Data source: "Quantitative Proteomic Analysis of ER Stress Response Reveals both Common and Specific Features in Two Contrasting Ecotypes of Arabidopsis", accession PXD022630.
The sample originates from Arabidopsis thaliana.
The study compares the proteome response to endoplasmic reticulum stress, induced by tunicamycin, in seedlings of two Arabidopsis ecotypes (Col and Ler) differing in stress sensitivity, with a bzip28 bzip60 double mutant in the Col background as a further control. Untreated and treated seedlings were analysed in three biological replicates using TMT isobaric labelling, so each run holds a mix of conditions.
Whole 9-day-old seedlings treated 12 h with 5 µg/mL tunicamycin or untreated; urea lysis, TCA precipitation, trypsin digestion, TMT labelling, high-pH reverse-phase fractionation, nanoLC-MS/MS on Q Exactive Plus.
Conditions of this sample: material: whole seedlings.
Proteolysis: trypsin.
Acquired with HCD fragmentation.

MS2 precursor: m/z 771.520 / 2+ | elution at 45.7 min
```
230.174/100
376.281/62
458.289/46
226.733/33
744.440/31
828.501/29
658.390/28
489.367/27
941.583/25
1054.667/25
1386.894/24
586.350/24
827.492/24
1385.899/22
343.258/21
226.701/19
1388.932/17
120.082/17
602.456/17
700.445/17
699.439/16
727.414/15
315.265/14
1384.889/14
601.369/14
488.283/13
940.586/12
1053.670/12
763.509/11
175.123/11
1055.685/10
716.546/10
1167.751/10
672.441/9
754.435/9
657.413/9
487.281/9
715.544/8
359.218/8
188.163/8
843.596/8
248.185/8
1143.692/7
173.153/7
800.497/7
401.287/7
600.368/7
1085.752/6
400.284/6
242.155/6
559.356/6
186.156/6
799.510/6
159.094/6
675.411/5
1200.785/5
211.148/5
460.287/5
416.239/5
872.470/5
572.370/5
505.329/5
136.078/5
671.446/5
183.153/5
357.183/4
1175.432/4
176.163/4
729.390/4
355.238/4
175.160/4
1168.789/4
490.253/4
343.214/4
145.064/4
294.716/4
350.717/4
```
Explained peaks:
mz,ion
376.281,y1
489.367,y2
602.456,y3
715.544,y4
843.596,y5
343.258,b1
458.289,b2
586.350,b3
699.439,b4
827.492,b5
940.586,b6
1053.670,b7
315.265,a1
671.446,a4
799.510,a5
355.238,int. LQL
357.183,int. DQL
230.174,whole tag
Proposed peptide: [+229.1629]-LDQLQLLIK[+229.1629]
Confidence: 0.99
Chemical formula: C66[13C]8H130N14[15N]2O18; Monoisotopic mass: 1540.9958 Da; Intensity explained: 40%; Backbone bonds with an ion: 8 of 8; Source protein: 2,3-bisphosphoglycerate-independent phosphoglycerate mutase 1 (PGM1, O04499); Location: 142-150; Neutral mass: 1541.025 Da; Order not shown by the fragments: none